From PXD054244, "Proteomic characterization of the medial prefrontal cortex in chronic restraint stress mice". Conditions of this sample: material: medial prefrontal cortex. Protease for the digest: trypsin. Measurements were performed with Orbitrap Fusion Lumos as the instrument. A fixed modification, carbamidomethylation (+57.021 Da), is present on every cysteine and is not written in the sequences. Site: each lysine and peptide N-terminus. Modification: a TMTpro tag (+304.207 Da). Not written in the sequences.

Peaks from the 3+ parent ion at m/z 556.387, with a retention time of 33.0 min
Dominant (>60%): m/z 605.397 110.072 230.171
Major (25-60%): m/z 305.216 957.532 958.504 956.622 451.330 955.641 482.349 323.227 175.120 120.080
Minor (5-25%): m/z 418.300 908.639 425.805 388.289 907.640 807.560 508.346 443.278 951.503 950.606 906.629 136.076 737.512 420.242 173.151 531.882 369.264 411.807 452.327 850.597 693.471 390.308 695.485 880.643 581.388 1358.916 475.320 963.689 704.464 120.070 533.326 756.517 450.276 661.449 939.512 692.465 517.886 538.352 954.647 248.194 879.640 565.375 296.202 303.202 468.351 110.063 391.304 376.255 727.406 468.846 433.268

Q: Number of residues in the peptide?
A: It contains 7 residues.

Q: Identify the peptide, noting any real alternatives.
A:
  KLLVPGK - 0.99

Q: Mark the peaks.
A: {"303.20": "y3^2+", "305.22": "intact tag", "369.26": "b1^2+", "425.81": "b2^2+", "482.35": "b3^2+", "508.35": "y2", "531.88": "b4^2+", "605.40": "y3", "704.46": "y4", "737.51": "b1", "850.60": "b2", "963.69": "b3"}

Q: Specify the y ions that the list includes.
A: y2, y3 and y4.

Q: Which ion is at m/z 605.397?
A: m/z 605.397 is y3: the last 3 residues (PGK), charge 1+.

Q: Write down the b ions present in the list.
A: b1, b2, b3 and b4.